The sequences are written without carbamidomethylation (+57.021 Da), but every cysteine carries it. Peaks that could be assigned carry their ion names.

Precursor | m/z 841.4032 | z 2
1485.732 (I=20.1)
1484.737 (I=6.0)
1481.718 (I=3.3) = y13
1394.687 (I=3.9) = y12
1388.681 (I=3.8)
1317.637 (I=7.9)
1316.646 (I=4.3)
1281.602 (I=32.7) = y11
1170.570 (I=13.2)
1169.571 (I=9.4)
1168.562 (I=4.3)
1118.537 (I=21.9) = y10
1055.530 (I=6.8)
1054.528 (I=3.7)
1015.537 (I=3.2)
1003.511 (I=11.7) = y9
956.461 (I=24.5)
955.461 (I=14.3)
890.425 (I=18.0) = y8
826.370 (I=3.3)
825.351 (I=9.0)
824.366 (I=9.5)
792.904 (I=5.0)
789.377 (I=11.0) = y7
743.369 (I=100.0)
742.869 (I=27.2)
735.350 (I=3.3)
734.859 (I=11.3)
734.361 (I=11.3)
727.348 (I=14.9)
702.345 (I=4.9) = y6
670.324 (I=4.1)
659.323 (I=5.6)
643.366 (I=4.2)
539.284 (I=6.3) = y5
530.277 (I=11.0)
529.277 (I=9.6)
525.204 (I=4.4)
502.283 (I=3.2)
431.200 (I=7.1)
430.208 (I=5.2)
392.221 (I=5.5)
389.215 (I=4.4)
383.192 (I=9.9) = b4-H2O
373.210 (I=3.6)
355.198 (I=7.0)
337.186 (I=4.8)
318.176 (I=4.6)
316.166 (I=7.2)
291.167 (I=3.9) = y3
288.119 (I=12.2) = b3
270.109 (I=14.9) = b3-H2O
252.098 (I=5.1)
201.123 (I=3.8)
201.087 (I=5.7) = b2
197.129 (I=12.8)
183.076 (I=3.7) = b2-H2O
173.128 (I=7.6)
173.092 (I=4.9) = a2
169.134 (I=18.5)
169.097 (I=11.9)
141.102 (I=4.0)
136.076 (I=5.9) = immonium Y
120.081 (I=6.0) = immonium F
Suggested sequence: EASIYDLTSYFTGSK
Chance of being right: 99%
PTMs: none
Molecular formula: C76H112N16O27
Monoisotopic mass: 1680.7883 Da
Error: +2.1 ppm
Bonds covered: 10 of 14
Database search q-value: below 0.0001
From protein: Caspase-8 (Casp8, O89110)
Residues: 332-346
Organism: Mus musculus
Measured neutral mass: 1680.792 Da
Residues whose order the peaks leave open: E1-A2, F11-T12, G13-K15

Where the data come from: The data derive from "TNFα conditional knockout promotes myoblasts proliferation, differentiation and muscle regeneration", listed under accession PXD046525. The sample under study is from Mus musculus. Experimental condition: material: primary myoblasts; genotype: floxed control (Tnf flox); time: 2 days differentiation; extract: cytoplasmic protein fraction. Protein digestion was performed with trypsin. Tandem mass spectra were obtained on Orbitrap Exploris 480 by means of HCD fragmentation.